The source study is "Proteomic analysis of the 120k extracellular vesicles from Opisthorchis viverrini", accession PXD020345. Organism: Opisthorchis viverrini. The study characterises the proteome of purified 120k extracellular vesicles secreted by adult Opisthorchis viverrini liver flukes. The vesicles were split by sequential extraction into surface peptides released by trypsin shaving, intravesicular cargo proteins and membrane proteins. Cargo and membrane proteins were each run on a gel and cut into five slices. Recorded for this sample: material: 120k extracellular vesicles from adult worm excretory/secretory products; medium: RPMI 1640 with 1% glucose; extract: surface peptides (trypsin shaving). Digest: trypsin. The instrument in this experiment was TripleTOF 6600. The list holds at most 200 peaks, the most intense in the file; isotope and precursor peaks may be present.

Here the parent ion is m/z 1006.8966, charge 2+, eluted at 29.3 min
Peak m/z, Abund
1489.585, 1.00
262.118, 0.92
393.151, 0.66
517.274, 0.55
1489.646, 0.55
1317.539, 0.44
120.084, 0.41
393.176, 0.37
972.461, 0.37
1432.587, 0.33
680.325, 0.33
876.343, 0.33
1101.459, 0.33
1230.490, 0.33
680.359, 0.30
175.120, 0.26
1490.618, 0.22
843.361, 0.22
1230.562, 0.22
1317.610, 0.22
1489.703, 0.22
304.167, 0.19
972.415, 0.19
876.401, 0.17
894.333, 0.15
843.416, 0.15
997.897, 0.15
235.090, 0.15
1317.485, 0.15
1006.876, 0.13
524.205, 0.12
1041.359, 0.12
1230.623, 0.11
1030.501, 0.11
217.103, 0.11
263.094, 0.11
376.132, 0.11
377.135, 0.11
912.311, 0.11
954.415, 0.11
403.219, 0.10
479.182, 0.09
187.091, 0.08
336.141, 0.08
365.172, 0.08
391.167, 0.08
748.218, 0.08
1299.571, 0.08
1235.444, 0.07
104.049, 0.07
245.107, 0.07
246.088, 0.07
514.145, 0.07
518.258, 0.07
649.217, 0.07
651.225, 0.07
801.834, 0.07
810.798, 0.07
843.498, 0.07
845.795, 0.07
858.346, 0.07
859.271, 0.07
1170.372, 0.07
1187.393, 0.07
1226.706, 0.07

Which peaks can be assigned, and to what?
y1 +R 175.120 | y2 +E 304.167 | y4 +NV 517.274 | y5 +Y 680.325 | y6 +Y 843.416 | y7 +E 972.461 | y10 +SEE 1317.539 | y11 +D 1432.587 | y12 +G 1489.585 | y14^2 +MM 876.343 | b2 +FN 262.118 | b4 +MM 524.205 | b8 912.311 | b9 +E 1041.359 | y7-H2O 954.415 | y10-H2O 1299.571 | y13-H2O^2 801.834 | b3-NH3 376.132 | prec-H2O^2 997.897 | internal NM 246.088

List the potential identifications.
  FNMMGDSEEEYYNVER: 99%